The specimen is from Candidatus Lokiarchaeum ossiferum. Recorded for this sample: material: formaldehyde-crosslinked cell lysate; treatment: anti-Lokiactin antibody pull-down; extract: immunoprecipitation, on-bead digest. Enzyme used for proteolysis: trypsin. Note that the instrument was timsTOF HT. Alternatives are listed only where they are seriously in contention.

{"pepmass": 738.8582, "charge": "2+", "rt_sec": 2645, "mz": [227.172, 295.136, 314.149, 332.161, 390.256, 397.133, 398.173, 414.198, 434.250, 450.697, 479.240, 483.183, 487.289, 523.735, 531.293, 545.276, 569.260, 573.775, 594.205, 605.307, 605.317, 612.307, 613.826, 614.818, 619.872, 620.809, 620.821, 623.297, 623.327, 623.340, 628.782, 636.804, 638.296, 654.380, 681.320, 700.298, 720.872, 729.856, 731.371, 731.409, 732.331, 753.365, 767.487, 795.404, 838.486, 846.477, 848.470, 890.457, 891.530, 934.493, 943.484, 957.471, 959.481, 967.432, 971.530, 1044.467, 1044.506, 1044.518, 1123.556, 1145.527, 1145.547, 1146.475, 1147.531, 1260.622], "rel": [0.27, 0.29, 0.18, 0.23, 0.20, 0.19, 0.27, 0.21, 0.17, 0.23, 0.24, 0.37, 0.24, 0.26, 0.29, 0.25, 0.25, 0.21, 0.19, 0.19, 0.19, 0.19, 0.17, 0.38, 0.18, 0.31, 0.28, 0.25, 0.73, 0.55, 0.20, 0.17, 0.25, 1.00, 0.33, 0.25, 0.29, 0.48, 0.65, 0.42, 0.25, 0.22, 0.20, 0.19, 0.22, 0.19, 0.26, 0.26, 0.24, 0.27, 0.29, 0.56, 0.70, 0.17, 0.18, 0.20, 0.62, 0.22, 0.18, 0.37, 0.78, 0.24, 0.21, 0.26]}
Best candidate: SMLTSYQEFTAAK
Probability correct: 90%
Other candidates: none
Calculated mass: 1475.6966 Da
Mass error: +3.5 ppm
Cleavages seen: 3 of 12
Source protein: BAR domain-containing protein (NEF87_003839, A0ABY6HYC5)
Residues the ladder does not order: S1-L3, Y6-K13
Ions assigned: 957.471: y8; 479.240: y8++; 1044.506: y9; 1145.547: y10; 332.161: b3; 620.809: y11-H2O++; 729.856: precursor-H2O++